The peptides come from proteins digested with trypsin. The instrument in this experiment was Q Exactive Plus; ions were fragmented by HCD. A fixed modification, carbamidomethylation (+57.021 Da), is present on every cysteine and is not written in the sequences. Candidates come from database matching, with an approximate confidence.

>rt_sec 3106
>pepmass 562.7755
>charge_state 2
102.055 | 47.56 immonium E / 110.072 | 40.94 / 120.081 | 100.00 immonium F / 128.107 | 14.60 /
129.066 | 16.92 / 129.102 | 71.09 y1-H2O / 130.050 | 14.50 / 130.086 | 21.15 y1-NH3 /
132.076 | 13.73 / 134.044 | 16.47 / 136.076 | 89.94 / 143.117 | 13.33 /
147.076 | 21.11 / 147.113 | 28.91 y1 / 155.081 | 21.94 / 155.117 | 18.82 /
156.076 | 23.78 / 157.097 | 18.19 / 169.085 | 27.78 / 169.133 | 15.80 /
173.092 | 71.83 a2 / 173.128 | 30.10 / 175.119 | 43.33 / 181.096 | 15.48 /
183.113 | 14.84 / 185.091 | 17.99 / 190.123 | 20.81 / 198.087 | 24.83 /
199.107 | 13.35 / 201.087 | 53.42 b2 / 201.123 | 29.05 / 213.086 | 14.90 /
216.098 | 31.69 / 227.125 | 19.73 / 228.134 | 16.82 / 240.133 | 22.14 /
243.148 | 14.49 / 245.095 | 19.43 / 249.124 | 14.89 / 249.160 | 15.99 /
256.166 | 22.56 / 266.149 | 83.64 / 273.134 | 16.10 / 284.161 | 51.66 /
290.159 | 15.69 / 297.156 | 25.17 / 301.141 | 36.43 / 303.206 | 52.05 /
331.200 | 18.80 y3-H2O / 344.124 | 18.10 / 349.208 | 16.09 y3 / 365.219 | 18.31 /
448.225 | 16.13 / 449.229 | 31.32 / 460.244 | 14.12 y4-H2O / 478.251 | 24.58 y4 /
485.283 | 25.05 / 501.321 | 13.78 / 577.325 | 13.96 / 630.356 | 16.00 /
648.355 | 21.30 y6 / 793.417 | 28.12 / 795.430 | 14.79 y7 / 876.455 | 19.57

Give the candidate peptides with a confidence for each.
AEEFAVETTK
Probability: 0.99